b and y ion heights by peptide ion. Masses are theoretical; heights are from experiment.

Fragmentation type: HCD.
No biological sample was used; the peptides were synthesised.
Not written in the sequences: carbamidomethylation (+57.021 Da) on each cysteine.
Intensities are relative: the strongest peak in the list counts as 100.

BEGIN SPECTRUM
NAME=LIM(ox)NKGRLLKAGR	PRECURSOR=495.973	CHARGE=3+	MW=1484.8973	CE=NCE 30
630.3719/100 y11^2+
556.8542/30 y10^2+
686.9139/16 y12^2+
227.1754/15 b2
435.7852/12 y8^2+
499.8327/10 y9^2+
431.2725/8 y4
175.1190/6 y1
374.2108/5 b3
657.4406/4 y6
415.2393/4 b7^2+
303.1775/4 y3
544.3566/2 y5
471.7813/2 b8^2+
END SPECTRUM

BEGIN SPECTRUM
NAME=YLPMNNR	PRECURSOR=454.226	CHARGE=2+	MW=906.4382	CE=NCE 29
631.2980/100 y5
316.1527/67 y5^2+
534.2453/23 y4
403.2048/14 y3
277.1547/10 b2
175.1190/5 y1
744.3821/1 y6
289.1619/1 y2
372.6947/1 y6^2+
END SPECTRUM

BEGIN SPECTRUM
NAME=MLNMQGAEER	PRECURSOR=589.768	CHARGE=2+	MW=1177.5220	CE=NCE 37
934.4047/100 y8
175.1190/84 y1
561.2627/70 y5
689.3213/66 y6
820.3618/58 y7
359.1747/50 b3
245.1318/42 b2
304.1616/35 y2
1047.4888/15 y9
END SPECTRUM

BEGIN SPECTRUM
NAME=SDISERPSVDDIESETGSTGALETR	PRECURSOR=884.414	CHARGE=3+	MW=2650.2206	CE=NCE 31
891.4531/100 y9
1201.5331/74 b11
992.5007/69 y10
646.3519/52 y6
834.4316/37 y8
747.3995/37 y7
1208.5753/29 y12
276.1666/29 y2
1314.6172/28 b12
1443.6598/26 b13
688.3260/25 b6
601.2702/23 b11^2+
1121.5433/17 y11
971.4792/16 b9
518.2933/16 y4
405.2092/15 y3
589.3304/14 y5
1086.5062/13 b10
1337.6179/12 y13
175.1190/12 y1
722.3336/11 b13^2+
657.8123/10 b12^2+
316.1503/10 b3
203.0663/7 b2
872.4108/7 b8
1659.7344/6 b15
1530.6918/6 b14
765.8495/6 b14^2+
403.1823/5 b4
880.8947/4 b16^2+
496.7540/4 y10^2+
1168.5460/3 y22^2+
830.3708/3 b15^2+
END SPECTRUM

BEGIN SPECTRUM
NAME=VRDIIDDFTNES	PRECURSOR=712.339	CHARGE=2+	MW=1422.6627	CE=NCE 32
827.4258/100 b7
974.4942/56 b8
712.3988/55 b6
597.3719/38 b5
1075.5419/29 b9
484.2878/19 b4
1189.5848/18 b10
538.2745/12 b9^2+
659.8173/9 b11^2+
371.2037/8 b3
414.2165/7 b7^2+
450.1831/6 y4
349.1354/6 y3
106.0499/4 y1
END SPECTRUM

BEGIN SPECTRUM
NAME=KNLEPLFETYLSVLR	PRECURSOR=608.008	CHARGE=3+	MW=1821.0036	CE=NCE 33
474.3035/100 y4
587.3875/89 y5
695.4086/55 b6
750.4509/44 y6
851.4985/38 y7
485.2718/30 b4
175.1190/22 y1
842.4771/20 b7
387.2714/18 y3
980.5411/15 y8
582.3246/14 b5
971.5197/12 b8
288.2030/11 y2
486.2635/10 b8^2+
243.1396/9 b4^2+
1072.5674/8 b9
536.7873/6 b9^2+
1127.6095/5 y9
356.2292/4 b3
1235.6306/3 b10
421.7422/3 b7^2+
291.6659/3 b5^2+
375.7291/2 y6^2+
294.1974/2 y5^2+
564.3084/2 y9^2+
824.4532/1 b14^2+
426.2529/1 y7^2+
348.2080/1 b6^2+
669.3768/1 y11^2+
END SPECTRUM

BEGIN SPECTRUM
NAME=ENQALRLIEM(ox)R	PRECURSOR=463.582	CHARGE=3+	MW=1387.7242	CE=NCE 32
473.7787/100 y7^2+
509.2973/93 y8^2+
573.3266/59 y9^2+
451.1969/54 y3
417.2367/52 y6^2+
322.1544/29 y2
175.1190/19 y1
630.3481/17 y10^2+
564.2810/17 y4
244.0928/7 b2
938.5418/2 b8
372.1514/2 b3
282.6441/1 y4^2+
712.3737/1 b6
356.6905/1 b6^2+
END SPECTRUM